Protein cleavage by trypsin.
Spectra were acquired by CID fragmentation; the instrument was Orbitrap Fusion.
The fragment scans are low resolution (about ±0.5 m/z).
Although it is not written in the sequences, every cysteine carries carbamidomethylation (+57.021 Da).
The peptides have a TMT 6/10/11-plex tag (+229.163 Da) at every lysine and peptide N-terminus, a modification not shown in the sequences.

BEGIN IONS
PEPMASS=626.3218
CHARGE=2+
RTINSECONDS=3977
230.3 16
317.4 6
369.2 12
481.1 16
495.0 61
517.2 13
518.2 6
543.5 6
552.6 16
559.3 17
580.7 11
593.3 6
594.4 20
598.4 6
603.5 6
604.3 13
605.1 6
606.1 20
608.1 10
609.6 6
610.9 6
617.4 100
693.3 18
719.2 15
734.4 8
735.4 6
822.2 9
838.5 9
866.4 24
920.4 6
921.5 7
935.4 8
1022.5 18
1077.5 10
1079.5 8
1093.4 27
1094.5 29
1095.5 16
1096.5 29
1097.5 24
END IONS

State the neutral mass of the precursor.
The neutral mass is 1250.629 Da, from (m/z − 1.00728) × 2.

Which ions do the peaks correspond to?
[(617.4, "parent-H2O^2"), (866.4, "b5"), (693.3, "y5"), (559.3, "b3"), (719.2, "b4"), (369.2, "y3-NH3"), (1077.5, "b7"), (822.2, "y6")]

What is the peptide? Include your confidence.
SIECFPNR
Certainty: 99%
Close rivals: -

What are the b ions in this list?
b3, b4, b5 and b7.

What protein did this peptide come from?
2-methoxy-6-polyprenyl-1,4-benzoquinol methylase, mitochondrial (PAPYR_10010, A0ABQ8U9K7), residues 266 to 273.

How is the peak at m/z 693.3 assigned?
m/z 693.3 = y5; the last 5 residues (CFPNR), charge 1+.

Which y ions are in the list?
y5 and y6.